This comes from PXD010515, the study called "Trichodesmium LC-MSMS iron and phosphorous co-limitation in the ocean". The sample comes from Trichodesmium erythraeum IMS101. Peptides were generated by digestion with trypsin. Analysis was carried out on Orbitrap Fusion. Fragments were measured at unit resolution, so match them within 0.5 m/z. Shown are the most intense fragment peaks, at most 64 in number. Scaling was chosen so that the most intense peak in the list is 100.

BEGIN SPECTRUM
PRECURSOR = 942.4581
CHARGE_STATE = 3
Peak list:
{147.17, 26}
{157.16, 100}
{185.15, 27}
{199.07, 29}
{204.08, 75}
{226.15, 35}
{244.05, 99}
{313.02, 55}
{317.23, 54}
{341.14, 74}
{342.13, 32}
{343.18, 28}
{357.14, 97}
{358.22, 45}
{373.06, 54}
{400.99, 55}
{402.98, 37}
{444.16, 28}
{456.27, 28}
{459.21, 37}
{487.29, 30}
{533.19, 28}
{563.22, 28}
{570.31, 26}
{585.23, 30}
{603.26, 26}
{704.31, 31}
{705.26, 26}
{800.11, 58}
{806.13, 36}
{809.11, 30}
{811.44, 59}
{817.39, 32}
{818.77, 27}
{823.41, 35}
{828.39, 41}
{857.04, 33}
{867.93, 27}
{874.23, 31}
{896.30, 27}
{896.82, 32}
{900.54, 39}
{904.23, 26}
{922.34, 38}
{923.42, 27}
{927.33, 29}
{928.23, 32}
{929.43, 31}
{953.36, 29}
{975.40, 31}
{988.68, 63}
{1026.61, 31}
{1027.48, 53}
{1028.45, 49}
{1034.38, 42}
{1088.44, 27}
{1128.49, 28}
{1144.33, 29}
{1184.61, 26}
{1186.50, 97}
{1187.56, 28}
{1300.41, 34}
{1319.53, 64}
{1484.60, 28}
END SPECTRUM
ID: ALSDGPQSLTPDKFDTLM(+15.99)EEM(+15.99)AVIGK (90%)
Modified residues: oxidation on M18 and oxidation on M21
Elemental formula: C121H197N29O44S2
Calculated monoisotopic mass: 2824.3511 Da
Precursor mass error: +0.5 ppm
Explained intensity: 15%
Species: Trichodesmium erythraeum
Neutral mass: 2824.352 Da
Order not fixed by the main ion series: A1-L2, S3-G5, P6-T10, P11-M21, A22-V23
Peak annotations: 147.17: y1, 157.16: a2, 185.15: b2, 204.08: y2, 317.23: y3, 444.16: b5, 487.29: y5, 928.23: y16²⁺, 953.36: b10-NH3